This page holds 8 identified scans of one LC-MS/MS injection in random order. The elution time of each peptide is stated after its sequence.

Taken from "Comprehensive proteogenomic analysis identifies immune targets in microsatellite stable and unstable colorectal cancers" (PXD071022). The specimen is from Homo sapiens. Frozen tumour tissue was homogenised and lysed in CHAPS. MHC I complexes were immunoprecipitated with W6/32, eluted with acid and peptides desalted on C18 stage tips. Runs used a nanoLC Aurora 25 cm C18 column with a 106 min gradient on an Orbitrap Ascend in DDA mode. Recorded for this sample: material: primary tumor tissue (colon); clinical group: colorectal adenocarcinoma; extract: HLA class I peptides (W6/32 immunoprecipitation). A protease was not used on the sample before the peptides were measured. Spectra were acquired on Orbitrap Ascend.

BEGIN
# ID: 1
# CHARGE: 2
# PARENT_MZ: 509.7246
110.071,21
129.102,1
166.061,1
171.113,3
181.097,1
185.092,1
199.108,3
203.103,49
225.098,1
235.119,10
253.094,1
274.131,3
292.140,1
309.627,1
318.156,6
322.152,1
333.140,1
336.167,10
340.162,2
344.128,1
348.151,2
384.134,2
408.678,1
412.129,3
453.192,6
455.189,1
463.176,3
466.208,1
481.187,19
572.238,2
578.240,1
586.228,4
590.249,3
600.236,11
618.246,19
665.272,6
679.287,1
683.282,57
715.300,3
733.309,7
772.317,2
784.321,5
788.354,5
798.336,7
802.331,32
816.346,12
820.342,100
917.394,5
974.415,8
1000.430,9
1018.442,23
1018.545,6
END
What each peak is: {"203.10": "y2 +PS", "340.16": "y3 +H", "455.19": "y4 +D", "586.23": "y5 +M", "683.28": "y6 +P", "820.34": "y7 +H", "917.39": "y8 +P", "199.11": "b2 +TP", "336.17": "b3 +H", "679.29": "b6 +PMD", "816.35": "b7 +H", "408.68": "b7^2+", "185.09": "y2-H2O", "322.15": "y3-H2O", "665.27": "y6-H2O", "333.14": "y6-H2O^2+", "802.33": "y7-H2O", "181.10": "b2-H2O", "318.16": "b3-H2O", "798.34": "b7-H2O", "171.11": "a2", "788.35": "a7", "1018.44": "parent", "225.10": "internal-DH-CO", "235.12": "internal-PH", "253.09": "internal-DH", "344.13": "internal-PMD", "384.13": "internal-MDH", "481.19": "internal-HPMD", "578.24": "internal-PHPMD", "715.30": "internal-PHPMDH", "110.07": "Imm-H"}
Candidate sequences: {"TPHPMDHPS": "almost certain"}
RT (min): 16.6

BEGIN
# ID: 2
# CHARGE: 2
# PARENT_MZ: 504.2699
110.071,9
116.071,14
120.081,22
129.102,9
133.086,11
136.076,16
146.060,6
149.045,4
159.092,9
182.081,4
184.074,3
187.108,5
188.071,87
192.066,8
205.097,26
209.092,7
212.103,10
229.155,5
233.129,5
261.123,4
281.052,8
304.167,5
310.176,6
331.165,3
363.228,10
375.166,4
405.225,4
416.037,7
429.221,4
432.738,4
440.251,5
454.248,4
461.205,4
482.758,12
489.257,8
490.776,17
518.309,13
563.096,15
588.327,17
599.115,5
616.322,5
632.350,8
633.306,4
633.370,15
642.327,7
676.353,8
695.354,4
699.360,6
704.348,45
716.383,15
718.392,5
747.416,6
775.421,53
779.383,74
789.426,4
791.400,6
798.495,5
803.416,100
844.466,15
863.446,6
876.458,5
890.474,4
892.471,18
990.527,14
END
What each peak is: {"116.07": "y1 +P", "229.16": "y2 +L", "633.37": "y6", "747.42": "y7 +N", "844.47": "y8 +P", "261.12": "b2 +YP", "375.17": "b3 +N", "642.33": "b6 +PVA", "779.38": "b7 +H", "892.47": "b8 +L", "233.13": "a2", "405.23": "internal-PVAH", "518.31": "internal-PVAHL", "616.32": "internal-PNPVAH", "110.07": "Imm-H", "136.08": "Imm-Y"}
Candidate sequences: {"YPNPVAHLP": "almost certain"}
RT (min): 71.4

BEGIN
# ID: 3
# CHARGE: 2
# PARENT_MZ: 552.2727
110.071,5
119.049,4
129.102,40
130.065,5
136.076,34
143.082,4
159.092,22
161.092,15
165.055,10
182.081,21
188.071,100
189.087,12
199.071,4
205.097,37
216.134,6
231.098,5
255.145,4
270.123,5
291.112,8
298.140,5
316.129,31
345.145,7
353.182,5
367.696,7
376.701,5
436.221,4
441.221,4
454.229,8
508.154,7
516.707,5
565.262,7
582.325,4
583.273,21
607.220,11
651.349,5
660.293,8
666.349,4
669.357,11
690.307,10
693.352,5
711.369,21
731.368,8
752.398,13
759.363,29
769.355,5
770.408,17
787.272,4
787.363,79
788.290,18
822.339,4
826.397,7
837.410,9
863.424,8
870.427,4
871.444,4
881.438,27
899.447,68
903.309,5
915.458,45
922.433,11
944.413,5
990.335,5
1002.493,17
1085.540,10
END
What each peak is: {"205.10": "y1 +W", "690.31": "y6", "787.36": "y7 +P", "915.46": "y8 +K", "1002.49": "y9 +S", "189.09": "b2 +TS", "669.36": "b7", "770.41": "b8 +T", "899.45": "b9 +E", "316.13": "y2-H2O", "769.36": "y7-H2O", "651.35": "b7-H2O", "752.40": "b8-H2O", "376.70": "b8-H2O^2+", "881.44": "b9-H2O", "441.22": "b9-H2O^2+", "161.09": "a2", "216.13": "internal-SK", "231.10": "internal-TE", "353.18": "internal-PPGT", "454.23": "internal-PPGTT", "583.27": "internal-PPGTTE", "159.09": "Imm-W"}
Candidate sequences: {"TSKPPGTTEW": "almost certain"}
RT (min): 43.8

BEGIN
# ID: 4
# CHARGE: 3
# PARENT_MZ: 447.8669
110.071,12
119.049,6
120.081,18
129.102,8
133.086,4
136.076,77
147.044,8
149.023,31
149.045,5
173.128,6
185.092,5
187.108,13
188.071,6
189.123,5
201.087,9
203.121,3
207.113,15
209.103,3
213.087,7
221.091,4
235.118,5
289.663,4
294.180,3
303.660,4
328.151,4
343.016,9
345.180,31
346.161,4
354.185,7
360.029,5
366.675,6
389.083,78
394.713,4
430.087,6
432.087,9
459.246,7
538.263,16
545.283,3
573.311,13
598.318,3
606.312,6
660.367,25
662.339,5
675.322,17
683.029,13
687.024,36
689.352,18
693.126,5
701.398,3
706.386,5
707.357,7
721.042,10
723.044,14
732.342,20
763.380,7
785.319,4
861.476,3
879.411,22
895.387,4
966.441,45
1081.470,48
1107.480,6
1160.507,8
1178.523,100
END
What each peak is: {"538.26": "y4", "675.32": "y5 +H", "732.34": "y6 +G", "366.68": "y6^2+", "879.41": "y7 +F", "966.44": "y8 +S", "1081.47": "y9 +D", "1178.52": "y10 +P", "201.09": "y2-H2O", "1160.51": "y10-H2O", "185.09": "internal-PD-CO", "213.09": "internal-PD", "110.07": "Imm-H", "120.08": "Imm-F", "136.08": "Imm-Y"}
Candidate sequences: {"YPDSFGHYREA": "almost certain"}
RT (min): 49.1

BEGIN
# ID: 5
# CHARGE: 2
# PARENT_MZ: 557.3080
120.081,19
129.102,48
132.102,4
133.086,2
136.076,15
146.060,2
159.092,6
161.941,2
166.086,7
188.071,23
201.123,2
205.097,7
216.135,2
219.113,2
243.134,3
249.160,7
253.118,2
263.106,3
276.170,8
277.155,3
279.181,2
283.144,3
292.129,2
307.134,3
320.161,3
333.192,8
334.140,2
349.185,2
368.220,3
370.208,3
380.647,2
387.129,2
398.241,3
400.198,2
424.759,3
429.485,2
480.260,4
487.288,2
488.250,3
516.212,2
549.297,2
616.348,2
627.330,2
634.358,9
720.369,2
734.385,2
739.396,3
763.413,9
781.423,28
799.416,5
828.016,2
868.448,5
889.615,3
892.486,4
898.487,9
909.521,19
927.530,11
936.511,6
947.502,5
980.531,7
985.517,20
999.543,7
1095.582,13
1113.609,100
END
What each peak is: {"205.10": "y1 +W", "333.19": "y2 +K", "480.26": "y3 +F", "627.33": "y4 +F", "799.42": "y6 +TA", "898.49": "y7 +V", "985.52": "y8 +S", "216.14": "b2 +KS", "487.29": "b5 +VTA", "634.36": "b6 +F", "781.42": "b7 +F", "909.52": "b8 +K", "398.24": "b4-H2O", "616.35": "b6-H2O", "763.41": "b7-H2O", "892.49": "b8-NH3", "1113.61": "parent", "320.16": "internal-TAF", "120.08": "Imm-F", "159.09": "Imm-W"}
Candidate sequences: {"KSVTAFFKW": "almost certain"}
RT (min): 91.2

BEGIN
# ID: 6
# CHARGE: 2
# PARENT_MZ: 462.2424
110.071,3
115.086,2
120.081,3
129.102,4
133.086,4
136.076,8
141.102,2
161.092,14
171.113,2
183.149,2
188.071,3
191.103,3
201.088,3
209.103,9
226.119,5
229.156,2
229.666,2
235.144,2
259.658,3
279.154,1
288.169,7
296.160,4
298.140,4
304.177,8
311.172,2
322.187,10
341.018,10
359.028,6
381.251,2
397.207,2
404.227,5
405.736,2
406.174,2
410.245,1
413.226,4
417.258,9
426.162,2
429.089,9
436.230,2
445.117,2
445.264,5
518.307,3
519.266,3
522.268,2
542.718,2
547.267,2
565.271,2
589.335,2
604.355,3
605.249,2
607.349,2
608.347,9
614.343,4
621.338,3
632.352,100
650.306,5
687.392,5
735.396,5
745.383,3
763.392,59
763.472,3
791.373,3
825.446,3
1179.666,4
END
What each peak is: {"161.09": "y2 +AA", "406.17": "y5 +GGM", "209.10": "b2 +HA", "322.19": "b3 +L", "518.31": "b5 +PV", "259.66": "b5^2+", "288.17": "b6^2+ +G", "632.35": "b7 +G", "763.39": "b8 +M", "304.18": "b3-H2O", "614.34": "b7-H2O", "745.38": "b8-H2O", "604.36": "a7", "735.40": "a8", "311.17": "internal-PVGG", "381.25": "internal-ALPV", "110.07": "Imm-H"}
Candidate sequences: {"HALPVGGMAA": "almost certain"}
RT (min): 47.8

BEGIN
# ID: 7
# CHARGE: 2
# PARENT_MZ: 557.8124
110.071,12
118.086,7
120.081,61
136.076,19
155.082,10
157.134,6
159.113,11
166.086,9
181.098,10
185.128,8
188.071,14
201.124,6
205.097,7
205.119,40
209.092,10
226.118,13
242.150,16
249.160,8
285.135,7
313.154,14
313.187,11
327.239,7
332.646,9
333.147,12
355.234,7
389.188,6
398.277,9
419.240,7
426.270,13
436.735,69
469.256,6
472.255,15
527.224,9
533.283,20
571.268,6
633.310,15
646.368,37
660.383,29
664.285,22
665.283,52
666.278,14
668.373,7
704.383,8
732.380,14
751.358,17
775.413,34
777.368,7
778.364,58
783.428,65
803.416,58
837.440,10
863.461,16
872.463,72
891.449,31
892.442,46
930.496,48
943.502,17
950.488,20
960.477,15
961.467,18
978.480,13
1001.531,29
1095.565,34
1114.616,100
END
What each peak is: {"166.09": "y1 +F", "419.24": "y3 +PR", "533.28": "y4 +N", "646.37": "y5 +L", "783.43": "y6 +H", "930.50": "y7 +F", "1001.53": "y8 +A", "185.13": "b2 +IA", "469.26": "b4 +FH", "157.13": "a2", "1114.62": "parent", "110.07": "Imm-H", "120.08": "Imm-F"}
Candidate sequences: {"IAFHLNPRF": "almost certain"}
Likely also present: ATAPDVRISW (2+), giving y1 205.10, y5 660.38, y6 775.41, y7 872.46, y8 943.50
RT (min): 80.6

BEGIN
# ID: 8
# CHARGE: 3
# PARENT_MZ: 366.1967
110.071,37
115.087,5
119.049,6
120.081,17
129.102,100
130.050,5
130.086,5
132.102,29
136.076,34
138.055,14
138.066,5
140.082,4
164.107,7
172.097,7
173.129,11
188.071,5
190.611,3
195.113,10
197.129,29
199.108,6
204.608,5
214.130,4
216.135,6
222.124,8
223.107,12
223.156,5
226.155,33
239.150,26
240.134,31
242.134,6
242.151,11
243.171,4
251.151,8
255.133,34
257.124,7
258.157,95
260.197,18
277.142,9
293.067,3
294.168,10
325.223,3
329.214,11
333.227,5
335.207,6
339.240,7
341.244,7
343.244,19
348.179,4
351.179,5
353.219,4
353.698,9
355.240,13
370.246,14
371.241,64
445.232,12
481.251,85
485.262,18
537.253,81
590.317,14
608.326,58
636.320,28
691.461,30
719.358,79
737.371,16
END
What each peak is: {"132.10": "y1 +L", "294.17": "b2 +HR", "204.61": "b3^2+ +N", "537.25": "b4 +E", "636.32": "b5 +V", "737.37": "b6 +T", "277.14": "b2-NH3", "719.36": "b6-H2O", "608.33": "a5", "110.07": "Imm-H"}
Candidate sequences: {"HRNEVTVEL": "almost certain"}
RT (min): 47.7